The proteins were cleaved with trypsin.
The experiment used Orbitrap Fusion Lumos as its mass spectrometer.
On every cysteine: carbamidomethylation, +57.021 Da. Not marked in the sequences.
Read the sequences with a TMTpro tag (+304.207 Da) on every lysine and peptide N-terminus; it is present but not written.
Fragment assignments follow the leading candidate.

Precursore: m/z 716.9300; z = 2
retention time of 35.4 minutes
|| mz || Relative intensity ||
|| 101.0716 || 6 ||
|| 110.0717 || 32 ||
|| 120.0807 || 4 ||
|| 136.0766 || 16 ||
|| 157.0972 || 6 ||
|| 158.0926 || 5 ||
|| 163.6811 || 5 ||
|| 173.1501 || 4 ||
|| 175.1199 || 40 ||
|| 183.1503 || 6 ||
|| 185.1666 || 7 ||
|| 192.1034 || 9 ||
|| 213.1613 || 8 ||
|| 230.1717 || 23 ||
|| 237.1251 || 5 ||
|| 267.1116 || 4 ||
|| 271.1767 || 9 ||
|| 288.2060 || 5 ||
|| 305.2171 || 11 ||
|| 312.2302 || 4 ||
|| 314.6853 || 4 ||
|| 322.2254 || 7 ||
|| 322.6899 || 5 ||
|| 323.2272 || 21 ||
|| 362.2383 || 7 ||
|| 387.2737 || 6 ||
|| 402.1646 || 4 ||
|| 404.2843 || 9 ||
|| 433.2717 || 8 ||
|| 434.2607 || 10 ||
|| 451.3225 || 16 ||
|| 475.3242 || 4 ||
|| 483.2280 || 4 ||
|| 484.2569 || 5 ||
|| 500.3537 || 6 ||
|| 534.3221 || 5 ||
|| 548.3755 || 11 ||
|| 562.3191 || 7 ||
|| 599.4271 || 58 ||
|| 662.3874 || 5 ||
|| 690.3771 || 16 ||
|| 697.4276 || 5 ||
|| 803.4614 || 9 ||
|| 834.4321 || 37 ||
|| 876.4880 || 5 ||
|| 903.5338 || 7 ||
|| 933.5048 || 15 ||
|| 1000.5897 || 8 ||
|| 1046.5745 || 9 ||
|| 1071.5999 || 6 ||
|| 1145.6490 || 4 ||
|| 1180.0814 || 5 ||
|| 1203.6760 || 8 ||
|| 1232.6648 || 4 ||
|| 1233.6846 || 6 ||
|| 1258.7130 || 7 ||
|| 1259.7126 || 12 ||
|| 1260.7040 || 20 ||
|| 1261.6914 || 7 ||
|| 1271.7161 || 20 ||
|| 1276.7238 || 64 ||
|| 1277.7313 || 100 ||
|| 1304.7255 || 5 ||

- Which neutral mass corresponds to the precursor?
  With 1.00728 as the proton mass, (m/z − 1.00728) × 2 = 1431.845 Da.

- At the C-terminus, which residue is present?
  Arginine (R)

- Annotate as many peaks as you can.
  y1 +R 175.12, y2 +L 288.21, y3 +V 387.27, y4 +L 500.35, y5 +V 599.43, y9 1000.59, y10 +A 1071.60, b1 +G 362.24, b2 +A 433.27, b3 +T 534.32, b4 +Q 662.39, b6 +GD 834.43, b7 +V 933.50, b8 +L 1046.57, b9 +V 1145.65, b10 +L 1258.71, y1-NH3 158.09, y2-NH3 271.18, y6-NH3 697.43, internal-VLV 312.23, internal-TQGD 402.16, immonium Q 101.07, tag ion 305.22

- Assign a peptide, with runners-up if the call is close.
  {"GATQGDVLVLR": 0.99}

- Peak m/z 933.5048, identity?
  m/z 933.5048 is identified as b7, representing the first 7 residues (GATQGDV), charge 1+.